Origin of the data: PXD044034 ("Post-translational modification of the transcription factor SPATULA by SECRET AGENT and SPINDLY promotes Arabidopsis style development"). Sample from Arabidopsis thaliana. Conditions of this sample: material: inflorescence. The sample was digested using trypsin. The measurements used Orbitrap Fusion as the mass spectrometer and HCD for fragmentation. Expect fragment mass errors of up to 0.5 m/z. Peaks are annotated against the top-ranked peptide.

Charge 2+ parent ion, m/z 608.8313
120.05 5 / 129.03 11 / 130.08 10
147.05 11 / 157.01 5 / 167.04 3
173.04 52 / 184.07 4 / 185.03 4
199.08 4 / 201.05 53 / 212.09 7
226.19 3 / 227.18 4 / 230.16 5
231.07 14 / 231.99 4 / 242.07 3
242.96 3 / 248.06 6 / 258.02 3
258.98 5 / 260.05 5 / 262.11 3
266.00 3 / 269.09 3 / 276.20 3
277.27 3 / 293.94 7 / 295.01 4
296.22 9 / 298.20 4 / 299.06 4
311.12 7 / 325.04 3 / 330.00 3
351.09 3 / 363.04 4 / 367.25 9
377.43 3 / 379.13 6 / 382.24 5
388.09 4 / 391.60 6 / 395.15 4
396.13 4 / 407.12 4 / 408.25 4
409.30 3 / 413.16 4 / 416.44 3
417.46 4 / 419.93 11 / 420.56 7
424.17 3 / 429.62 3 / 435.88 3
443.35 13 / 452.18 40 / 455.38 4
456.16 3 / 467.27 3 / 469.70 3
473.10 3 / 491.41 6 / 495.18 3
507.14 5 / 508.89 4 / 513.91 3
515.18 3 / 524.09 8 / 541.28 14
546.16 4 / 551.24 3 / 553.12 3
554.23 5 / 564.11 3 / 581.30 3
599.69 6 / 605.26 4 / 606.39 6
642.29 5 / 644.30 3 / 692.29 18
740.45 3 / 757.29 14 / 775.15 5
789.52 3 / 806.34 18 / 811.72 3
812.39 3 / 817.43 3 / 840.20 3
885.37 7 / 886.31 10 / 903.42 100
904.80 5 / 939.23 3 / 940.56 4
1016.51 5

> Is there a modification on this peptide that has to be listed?
No, none to report.

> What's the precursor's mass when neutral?
From (m/z − 1.00728) × 2 we get 1215.648 Da.

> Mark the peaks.
y1-H2O at 129.03, y1 at 147.05, a2 at 173.04, b2 at 201.05, y2 at 262.11, b3-H2O at 296.22, y3 at 363.04, y8-H2O^2 at 443.35, y8^2 at 452.18, y5 at 605.26, y6 at 692.29, y7 at 806.34, y8-H2O at 885.37, y8-NH3 at 886.31, y8 at 903.42, y9 at 1016.51

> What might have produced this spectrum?
SLIPNSNKTDK
Probability correct: 0.99
Could also be: -

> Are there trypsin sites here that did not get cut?
1 found, after K8.

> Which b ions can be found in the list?
b2.

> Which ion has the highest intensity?
At m/z 903.42 the ion is y8, which denotes the last 8 residues (PNSNKTDK), charge 1+.

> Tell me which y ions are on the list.
y1, y2, y3, y5, y6, y7, y8 and y9.